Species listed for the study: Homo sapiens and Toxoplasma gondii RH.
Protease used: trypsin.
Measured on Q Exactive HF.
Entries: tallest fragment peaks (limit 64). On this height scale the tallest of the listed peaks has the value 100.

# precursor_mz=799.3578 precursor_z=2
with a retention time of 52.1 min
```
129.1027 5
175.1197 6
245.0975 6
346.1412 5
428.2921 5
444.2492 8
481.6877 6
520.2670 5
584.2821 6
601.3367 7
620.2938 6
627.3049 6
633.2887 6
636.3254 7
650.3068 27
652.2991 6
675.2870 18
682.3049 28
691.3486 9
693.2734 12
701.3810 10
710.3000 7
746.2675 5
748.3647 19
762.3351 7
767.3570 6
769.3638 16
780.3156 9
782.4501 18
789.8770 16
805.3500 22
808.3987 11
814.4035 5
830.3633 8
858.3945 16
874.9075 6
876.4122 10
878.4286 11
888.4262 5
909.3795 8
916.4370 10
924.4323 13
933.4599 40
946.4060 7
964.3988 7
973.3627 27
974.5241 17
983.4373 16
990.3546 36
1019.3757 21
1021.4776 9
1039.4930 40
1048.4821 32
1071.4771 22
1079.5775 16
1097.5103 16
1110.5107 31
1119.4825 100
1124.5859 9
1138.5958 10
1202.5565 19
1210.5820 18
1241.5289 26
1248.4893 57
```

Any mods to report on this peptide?
Yes, namely oxidation on M4.

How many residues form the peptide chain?
15 amino acid residues.

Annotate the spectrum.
{"y6": 691.3486, "y7 +G": 748.3647, "y8 +Q": 876.4122, "y9 +G": 933.4599, "y10 +D": 1048.4821, "y13++ +PM(ox)A": 682.3049, "b10": 964.3988, "y1-H2O": 129.1027, "y9-NH3": 916.4370, "y12-CH4SO": 1202.5565, "y13-CH4SO++": 650.3068, "precursor-CH4SO++": 767.3570}

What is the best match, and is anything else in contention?
- YAPM(ox)ADGQGGQDIMK (prob. 0.99)

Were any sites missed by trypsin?
No missed cleavages.